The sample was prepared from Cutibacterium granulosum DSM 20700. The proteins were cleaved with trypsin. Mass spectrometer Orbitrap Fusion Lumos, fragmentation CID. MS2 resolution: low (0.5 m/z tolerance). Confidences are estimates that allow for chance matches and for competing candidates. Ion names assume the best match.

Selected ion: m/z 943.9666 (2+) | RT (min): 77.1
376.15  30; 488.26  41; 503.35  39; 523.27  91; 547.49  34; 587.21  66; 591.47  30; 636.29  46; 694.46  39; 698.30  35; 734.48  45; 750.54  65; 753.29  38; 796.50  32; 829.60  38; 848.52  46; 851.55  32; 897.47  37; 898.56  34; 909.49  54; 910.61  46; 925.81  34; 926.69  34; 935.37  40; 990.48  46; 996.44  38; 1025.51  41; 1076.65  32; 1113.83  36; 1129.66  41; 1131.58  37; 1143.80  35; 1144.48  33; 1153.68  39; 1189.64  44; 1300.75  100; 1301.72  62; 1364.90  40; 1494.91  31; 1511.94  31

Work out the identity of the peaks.
| m/z | ion |
|---|---|
| 376.15 | y_3 |
| 523.27 | y_4 |
| 636.29 | y_5 |
| 750.54 | y_6 |
| 897.47 | y_7 |
| 1025.51 | y_8 |
| 1153.68 | y_9 |
| 1300.75 | y_10 |
| 488.26 | b_5 |
| 587.21 | b_6 |
| 734.48 | b_7 |
| 990.48 | b_9 |
| 1511.94 | b_13 |
| 935.37 | parent-H2O²⁺ |
| 1301.72 | y_10 isotope |

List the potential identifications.
ADIGMVFQQFNLFNSR
Certainty: 0.99

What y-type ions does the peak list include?
y3, y4, y5, y6, y7, y8, y9 and y10.

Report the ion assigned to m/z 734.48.
The annotation at m/z 734.48 is b_7, which stands for the first 7 residues (ADIGMVF), charge 1+.